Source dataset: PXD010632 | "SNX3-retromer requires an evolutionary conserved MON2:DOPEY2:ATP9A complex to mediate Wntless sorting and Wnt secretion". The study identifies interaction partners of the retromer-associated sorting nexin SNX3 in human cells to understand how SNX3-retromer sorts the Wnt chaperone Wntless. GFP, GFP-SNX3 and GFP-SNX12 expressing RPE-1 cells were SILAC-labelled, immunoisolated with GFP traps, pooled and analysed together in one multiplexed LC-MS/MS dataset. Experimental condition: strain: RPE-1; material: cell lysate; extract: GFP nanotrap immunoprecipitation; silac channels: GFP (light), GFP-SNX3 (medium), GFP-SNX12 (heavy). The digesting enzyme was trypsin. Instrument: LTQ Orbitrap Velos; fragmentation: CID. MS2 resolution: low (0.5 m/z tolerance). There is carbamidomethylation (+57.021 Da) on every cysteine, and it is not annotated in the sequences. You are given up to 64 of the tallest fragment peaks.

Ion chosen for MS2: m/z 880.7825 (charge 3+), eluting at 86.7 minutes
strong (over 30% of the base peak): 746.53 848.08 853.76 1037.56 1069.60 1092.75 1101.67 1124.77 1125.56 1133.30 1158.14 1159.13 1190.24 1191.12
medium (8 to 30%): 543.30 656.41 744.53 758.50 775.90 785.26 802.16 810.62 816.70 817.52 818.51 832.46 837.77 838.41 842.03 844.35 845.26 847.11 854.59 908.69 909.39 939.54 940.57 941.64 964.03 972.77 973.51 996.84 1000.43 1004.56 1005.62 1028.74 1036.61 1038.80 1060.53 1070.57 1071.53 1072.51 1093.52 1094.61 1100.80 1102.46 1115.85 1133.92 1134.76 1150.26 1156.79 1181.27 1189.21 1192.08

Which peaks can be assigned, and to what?
- y4, 543.30
- y8, 1000.43
- y12++, 746.53
- y13++ +Q, 810.62
- y15++ +M(ox)L, 940.57
- y17++ +EE, 1069.60
- y18++ +Q, 1133.30
- y19++ +L, 1190.24
- y5 or b10++, 656.41

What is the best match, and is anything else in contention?
EK(+4)LQEEM(ox)LQR(+6)EEAENTLQSFR(+6) (high)

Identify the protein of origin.
Vimentin (VIM, P08670), residues 187 to 207.

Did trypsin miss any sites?
Count: 0.

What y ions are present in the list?
y4, y8, y12, y13, y15, y17, y18 and y19.

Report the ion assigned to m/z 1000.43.
Assignment for m/z 1000.43: y8, i.e. the last 8 residues (ENTLQSFR), charge 1+.